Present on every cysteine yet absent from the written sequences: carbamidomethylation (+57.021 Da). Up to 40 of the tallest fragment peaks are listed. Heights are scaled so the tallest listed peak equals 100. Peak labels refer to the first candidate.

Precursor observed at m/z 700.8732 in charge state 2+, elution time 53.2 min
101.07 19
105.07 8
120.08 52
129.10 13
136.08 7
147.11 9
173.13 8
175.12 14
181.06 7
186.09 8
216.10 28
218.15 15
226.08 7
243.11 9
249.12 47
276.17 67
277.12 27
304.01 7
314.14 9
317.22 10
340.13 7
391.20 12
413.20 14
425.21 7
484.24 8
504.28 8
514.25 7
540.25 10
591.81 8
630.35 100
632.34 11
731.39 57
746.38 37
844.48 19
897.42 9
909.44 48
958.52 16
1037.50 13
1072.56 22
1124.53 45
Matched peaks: y6 (630.35), y7 (731.39), y10 (1072.56), Imm-Q (101.07), y8 (844.48), y9 (958.52), y2 (218.15), int PSEV (413.20), y1-H2O (129.10), b5-NH3 (540.25), y3 (317.22), y1 (147.11), int PSE (314.14), y11-H2O²⁺ (591.81), a2 (173.13), int PSEVA (484.24), b4-H2O (425.21)
Putative peptide: LSQNNLTPSEVAK [0.99]
Formula: C59H101N17O22 | Monoisotopic mass: 1399.7307 Da | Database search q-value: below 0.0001 | Order not shown by the fragments: L1-Q3, P8-E10
Another precursor seems to contribute: FESQYNQIDTR (2+), giving y1 (175.12), y2 (276.17), b2 (277.12), y3 (391.20), y4 (504.28), y5 (632.34), y6 (746.38), y7 (909.44), y8 (1037.50), y9 (1124.53)

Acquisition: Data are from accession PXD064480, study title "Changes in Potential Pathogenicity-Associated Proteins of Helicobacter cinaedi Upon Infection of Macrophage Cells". In terms of species, the sample is from Helicobacter cinaedi CCUG 18818 = ATCC BAA-847. Sample details: strain: ATCC BAA-847. Digest: trypsin. Spectra were acquired on Q Exactive HF.